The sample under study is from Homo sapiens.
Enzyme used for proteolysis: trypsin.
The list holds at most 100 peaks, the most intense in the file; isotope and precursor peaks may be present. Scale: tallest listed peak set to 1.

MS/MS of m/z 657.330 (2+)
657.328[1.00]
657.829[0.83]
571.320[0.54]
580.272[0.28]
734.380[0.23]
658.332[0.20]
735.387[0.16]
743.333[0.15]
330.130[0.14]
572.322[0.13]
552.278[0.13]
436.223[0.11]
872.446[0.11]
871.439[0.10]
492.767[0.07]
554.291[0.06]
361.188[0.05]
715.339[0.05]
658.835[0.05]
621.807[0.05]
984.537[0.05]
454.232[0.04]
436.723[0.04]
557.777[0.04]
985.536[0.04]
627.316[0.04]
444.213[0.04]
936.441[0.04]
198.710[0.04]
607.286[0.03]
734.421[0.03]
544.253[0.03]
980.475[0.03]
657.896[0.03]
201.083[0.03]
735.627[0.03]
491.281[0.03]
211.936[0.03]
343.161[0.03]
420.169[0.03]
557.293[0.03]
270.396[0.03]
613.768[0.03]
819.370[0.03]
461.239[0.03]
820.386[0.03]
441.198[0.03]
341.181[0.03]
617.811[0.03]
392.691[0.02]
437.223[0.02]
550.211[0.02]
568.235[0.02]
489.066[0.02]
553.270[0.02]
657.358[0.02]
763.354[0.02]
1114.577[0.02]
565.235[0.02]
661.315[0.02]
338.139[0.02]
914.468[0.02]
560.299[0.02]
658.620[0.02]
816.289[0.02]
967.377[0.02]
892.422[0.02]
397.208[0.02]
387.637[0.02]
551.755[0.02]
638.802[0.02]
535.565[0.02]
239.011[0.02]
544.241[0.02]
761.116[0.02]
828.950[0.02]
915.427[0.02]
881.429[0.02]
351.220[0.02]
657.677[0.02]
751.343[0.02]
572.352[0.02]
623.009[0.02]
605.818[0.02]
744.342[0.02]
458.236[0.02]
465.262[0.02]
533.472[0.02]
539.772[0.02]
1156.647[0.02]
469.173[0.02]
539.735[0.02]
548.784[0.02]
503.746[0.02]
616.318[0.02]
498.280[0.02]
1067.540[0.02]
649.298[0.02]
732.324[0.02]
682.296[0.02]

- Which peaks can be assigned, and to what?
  {"657.328": "parent²⁺", "657.829": "parent²⁺+i", "571.320": "y5", "580.272": "b5", "734.380": "y6", "658.332": "parent²⁺+2i", "735.387": "y6+i", "743.333": "b6", "330.130": "b3", "572.322": "y5+i", "552.278": "a5", "436.223": "y7²⁺", "872.446": "y7+i", "871.439": "y7", "492.767": "y8²⁺", "554.291": "y5-NH3", "361.188": "y3", "715.339": "a6", "658.835": "parent²⁺+3i", "621.807": "y10²⁺", "984.537": "y8", "436.723": "y7²⁺+i", "985.536": "y8+i", "201.083": "b2", "557.293": "y9²⁺", "437.223": "y7²⁺+2i", "397.208": "int. PLGE", "744.342": "b6+i", "548.784": "y9-NH3²⁺"}

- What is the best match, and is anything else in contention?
  AEELHYPLGER - 99%

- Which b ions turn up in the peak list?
  b2, b3, b5 and b6.

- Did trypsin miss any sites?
  It has none.